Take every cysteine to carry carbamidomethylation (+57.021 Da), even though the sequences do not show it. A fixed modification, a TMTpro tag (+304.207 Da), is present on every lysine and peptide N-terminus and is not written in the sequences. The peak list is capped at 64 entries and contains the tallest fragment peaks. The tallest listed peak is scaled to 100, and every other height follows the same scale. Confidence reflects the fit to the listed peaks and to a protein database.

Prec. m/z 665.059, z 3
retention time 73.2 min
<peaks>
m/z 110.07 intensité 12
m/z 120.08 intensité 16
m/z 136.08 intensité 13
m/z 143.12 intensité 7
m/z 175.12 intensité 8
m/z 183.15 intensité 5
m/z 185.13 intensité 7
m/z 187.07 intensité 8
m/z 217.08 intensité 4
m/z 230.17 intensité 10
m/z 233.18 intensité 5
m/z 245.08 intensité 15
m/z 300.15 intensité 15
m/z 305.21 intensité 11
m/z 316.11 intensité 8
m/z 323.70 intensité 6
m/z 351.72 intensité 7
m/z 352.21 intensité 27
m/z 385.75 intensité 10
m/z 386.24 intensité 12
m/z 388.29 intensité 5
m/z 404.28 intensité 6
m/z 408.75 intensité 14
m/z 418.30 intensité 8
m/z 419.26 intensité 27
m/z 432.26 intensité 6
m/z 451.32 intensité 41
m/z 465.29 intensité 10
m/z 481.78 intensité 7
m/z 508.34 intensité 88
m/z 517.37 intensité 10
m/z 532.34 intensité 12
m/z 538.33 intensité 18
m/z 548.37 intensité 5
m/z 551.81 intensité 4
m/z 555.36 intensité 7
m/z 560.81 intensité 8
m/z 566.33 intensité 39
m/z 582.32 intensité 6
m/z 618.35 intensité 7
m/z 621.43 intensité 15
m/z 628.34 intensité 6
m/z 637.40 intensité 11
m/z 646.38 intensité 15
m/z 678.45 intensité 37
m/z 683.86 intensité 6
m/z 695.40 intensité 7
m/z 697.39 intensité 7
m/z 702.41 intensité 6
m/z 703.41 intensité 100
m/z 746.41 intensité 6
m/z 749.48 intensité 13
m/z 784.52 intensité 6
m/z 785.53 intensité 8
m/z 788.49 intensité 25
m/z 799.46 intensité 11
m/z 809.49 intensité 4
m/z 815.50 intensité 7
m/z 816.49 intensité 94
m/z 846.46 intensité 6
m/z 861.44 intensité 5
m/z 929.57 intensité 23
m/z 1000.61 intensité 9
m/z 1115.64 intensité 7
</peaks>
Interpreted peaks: 185.13 is internal LA, 187.07 is internal AD, 217.08 is internal DE-CO, 245.08 is internal DE, 300.15 is internal LAD, 305.21 is whole tag, 316.11 is internal ADE, 419.26 is b1, 451.32 is y1, 508.34 is y2, 532.34 is b2, 621.43 is y3, 646.38 is b3, 678.45 is y4, 703.41 is b4, 749.48 is y5, 788.49 is a5, 799.46 is b5-NH3, 816.49 is b5, 929.57 is b6, 1000.61 is b7, 1115.64 is b8
Possible identities:
* NLNGILADEAGLGK, almost certain, 99%
Chemical formula: C75[13C]14H151N19[15N]4O27
Calculated mass: 1992.1501 Da
Bonds covered: 13 of 13
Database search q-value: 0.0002
Source protein: E1A-binding protein p400 (EP400, Q96L91)
Protein's organism: Homo sapiens

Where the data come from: Derived from Homo sapiens. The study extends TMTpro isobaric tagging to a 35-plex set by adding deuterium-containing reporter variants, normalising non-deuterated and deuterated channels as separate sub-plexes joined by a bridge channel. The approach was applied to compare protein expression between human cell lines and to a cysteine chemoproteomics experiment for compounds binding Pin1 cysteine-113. Sample details: material: cells. Protein cleavage by trypsin. Tandem mass spectra were obtained by HCD.